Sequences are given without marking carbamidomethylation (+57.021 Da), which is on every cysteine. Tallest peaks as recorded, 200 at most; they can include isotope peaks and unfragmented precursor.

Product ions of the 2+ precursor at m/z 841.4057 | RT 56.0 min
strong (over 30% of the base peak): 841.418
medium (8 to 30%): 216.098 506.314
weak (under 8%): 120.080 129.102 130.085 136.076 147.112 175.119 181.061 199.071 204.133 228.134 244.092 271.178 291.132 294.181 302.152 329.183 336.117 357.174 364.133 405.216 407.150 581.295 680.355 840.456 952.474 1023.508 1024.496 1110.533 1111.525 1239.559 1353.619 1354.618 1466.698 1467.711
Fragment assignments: 147.112 = y1 +K | 294.181 = y2 +F | 581.295 = y5 +GTE | 680.355 = y6 +V | 952.474 = y9 +GSQ | 1023.508 = y10 +A | 1110.533 = y11 +S | 1239.559 = y12 +E | 1353.619 = y13 +N | 1466.698 = y14 +L | 216.098 = b2 +SQ | 329.183 = b3 +L | 129.102 = y1-H2O | 130.085 = y1-NH3 | 405.216 = y3-H2O | 199.071 = b2-NH3 | 228.134 = int LN | 244.092 = int NE | 357.174 = int LNE | 120.080 = F immonium | 1354.618 = y13 13C | 1467.711 = y14 13C
Candidate sequences:
* SQLNESAGSQVGTEFK (99%)
Mods: none
Formula: C70H112N20O28
Precursor error: +0.8 ppm
Backbone bonds with an ion: 10 of 15
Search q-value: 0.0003
From protein: E3 SUMO-protein ligase RanBP2 (Ranbp2, A0A8I5YC36)
Position in protein: 1701-1716
Observed mass: 1680.797 Da
Stretches of unproven order: S1-Q2, G8-Q10, G12-E14

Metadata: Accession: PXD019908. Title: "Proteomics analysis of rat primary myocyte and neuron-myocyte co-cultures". The sample comes from Rattus norvegicus. Digestion protease: trypsin. MS instrument: Q Exactive.